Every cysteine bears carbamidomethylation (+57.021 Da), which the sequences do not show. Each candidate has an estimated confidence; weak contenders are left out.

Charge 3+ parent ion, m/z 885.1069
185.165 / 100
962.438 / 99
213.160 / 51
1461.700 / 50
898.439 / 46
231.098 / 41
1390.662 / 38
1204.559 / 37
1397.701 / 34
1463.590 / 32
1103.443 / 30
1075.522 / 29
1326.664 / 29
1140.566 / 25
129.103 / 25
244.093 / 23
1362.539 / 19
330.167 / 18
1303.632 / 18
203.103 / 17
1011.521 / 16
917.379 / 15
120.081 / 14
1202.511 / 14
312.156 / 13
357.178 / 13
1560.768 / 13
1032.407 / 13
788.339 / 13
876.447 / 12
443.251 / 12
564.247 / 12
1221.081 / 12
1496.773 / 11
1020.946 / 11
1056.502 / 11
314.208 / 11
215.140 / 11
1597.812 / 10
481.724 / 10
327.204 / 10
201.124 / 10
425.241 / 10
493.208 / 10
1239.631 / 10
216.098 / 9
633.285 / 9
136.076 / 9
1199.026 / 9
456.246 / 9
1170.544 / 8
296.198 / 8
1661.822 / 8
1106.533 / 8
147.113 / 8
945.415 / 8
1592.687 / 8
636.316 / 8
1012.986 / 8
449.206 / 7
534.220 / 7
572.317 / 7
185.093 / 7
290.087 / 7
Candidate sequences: {"IVTEVSSEFTVASVELPNDEM(+15.99)KGR": "99%"}
Theoretical neutral mass: 2652.2953 Da
Precursor neutral mass: 2652.299 Da
Order not shown by the fragments: I1-V2, S7-F9, P17-D19, E20-R24
What each peak is:
* 636.316 = y5
* 962.438 = y8
* 481.724 = y8 2+
* 1075.522 = y9
* 1204.559 = y10
* 1303.632 = y11
* 1390.662 = y12
* 1461.700 = y13
* 1560.768 = y14
* 1661.822 = y15
* 1012.986 = y18 2+
* 1056.502 = y19 2+
* 1221.081 = y22 2+
* 213.160 = b2
* 314.208 = b3
* 443.251 = b4
* 572.317 = y5-CH4SO
* 898.439 = y8-CH4SO
* 945.415 = y8-NH3
* 1011.521 = y9-CH4SO
* 1140.566 = y10-CH4SO
* 1239.631 = y11-CH4SO
* 1326.664 = y12-CH4SO
* 1397.701 = y13-CH4SO
* 1496.773 = y14-CH4SO
* 1597.812 = y15-CH4SO
* 296.198 = b3-H2O
* 425.241 = b4-H2O
* 185.165 = a2
* 201.124 = internal VT
* 203.103 = internal TE-CO
* 231.098 = internal TE
* 312.156 = internal VTE-H2O
* 330.167 = internal VTE
* 120.081 = immonium F

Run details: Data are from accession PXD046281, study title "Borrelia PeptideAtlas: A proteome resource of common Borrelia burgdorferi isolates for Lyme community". Derived from Borreliella burgdorferi.